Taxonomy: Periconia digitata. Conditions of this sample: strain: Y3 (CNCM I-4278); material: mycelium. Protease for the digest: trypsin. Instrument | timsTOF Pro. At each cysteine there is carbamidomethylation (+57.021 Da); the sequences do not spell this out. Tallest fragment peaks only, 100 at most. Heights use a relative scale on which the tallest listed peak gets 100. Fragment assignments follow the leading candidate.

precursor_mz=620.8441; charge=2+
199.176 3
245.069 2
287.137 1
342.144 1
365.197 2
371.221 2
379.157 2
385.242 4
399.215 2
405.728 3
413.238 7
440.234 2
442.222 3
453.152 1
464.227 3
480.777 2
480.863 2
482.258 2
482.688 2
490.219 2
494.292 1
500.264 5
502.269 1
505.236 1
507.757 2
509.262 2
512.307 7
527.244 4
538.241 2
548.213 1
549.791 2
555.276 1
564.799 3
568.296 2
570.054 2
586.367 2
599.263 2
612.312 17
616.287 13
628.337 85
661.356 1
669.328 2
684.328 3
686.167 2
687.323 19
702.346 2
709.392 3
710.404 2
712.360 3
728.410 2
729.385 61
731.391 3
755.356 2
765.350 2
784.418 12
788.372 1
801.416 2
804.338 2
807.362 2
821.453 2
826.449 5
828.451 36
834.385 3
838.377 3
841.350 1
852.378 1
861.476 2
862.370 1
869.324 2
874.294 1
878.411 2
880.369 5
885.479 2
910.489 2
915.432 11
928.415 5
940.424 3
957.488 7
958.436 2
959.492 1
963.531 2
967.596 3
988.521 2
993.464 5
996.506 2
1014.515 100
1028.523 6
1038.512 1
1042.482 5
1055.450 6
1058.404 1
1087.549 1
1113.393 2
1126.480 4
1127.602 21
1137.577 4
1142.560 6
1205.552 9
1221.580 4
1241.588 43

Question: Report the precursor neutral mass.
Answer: The expression (m/z − 1.00728) × 2 evaluates to 1239.674 Da.

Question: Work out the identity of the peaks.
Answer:
628.337	y5
729.385	y6
365.197	y6++
828.451	y7
957.488	y8
1014.515	y9
507.757	y9++
1127.602	y10
413.238	b4
512.307	b5
710.404	b7
712.360	y6-NH3
405.728	y7-H2O++
996.506	y9-H2O
494.292	b5-H2O
199.176	a2
385.242	a4

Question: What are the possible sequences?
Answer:
* ILGEVTPEQVR	very high, 99%